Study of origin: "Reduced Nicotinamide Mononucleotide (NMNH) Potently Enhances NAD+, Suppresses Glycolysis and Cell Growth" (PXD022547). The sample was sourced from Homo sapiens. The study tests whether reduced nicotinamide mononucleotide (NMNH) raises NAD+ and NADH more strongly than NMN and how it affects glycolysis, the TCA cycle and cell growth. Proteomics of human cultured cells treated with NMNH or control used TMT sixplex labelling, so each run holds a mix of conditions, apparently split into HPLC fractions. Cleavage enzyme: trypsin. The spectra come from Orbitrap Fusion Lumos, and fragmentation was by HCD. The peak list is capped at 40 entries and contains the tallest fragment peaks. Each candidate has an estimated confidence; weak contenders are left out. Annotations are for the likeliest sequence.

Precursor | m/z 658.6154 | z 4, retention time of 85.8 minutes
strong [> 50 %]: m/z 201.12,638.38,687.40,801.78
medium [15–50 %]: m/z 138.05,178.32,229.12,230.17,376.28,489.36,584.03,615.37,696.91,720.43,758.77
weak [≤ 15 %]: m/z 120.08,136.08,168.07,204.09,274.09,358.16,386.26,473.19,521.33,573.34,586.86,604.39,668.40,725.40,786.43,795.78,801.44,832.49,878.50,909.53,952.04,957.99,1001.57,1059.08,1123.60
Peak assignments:
120.08,imm F
136.08,imm Y
201.12,a2
229.12,b2
230.17,cleaved tag
358.16,b3
376.28,y1
473.19,b4
489.36,y2
521.33,internal-YK[TMT6plex]
584.03,y11^3+
586.86,y8^2+
604.39,y3
615.37,y9^2+
638.38,y12^3+
668.40,internal-FYK[TMT6plex]
687.40,y13^3+
696.91,y10^2+
720.43,y14^3+
758.77,y15^3+
801.78,y16^3+
832.49,y5
957.99,b14^2+
Best hit: DIEDVFYK[TMT6plex]YGAIRDIDLK[TMT6plex] (prob. 99%)
Calculated monoisotopic mass: 2630.4361 Da
Intensity explained: 82%
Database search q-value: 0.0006
Protein: Serine/arginine-rich splicing factor 1 (SRSF1, Q07955)
Residues: 31-48
Precursor neutral mass: 2630.432 Da
Order taken from the database: D1-I2, A11-R13